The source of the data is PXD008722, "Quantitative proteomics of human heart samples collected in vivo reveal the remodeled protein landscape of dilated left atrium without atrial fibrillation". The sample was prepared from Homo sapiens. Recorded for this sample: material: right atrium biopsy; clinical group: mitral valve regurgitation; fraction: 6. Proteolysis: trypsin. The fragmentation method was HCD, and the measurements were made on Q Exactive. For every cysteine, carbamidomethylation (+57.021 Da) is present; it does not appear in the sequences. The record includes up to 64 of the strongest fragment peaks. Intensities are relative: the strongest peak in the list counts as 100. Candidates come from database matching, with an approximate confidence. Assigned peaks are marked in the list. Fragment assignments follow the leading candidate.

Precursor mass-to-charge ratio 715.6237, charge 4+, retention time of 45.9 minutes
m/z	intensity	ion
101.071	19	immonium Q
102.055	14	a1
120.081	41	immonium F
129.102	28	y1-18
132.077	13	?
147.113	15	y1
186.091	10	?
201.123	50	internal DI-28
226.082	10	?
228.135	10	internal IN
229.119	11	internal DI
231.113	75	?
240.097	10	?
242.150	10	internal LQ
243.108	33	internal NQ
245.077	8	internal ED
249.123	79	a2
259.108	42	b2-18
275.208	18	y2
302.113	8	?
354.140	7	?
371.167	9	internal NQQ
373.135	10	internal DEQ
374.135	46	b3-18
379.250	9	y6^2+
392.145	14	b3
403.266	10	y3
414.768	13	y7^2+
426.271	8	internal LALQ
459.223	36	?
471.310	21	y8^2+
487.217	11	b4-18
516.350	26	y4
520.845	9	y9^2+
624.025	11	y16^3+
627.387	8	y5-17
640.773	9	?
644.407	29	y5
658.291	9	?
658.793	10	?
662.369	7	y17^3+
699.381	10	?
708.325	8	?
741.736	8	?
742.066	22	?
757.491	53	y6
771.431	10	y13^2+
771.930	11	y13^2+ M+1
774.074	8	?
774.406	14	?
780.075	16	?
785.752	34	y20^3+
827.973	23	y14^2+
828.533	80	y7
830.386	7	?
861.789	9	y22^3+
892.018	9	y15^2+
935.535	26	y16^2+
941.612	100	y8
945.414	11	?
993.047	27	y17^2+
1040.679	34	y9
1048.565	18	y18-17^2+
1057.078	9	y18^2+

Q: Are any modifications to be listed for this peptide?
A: Yes, this peptide has deamidation on N8.

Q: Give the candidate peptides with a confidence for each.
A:
  EFDINQQN(+0.98)SKIEDEQVLALQLQKK - 90%

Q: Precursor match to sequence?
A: From the calculated m/z, 715.6238, an error of -0.2 ppm follows.

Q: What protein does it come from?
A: Myosin-6 (MYH6, P13533), residues 1086 to 1109.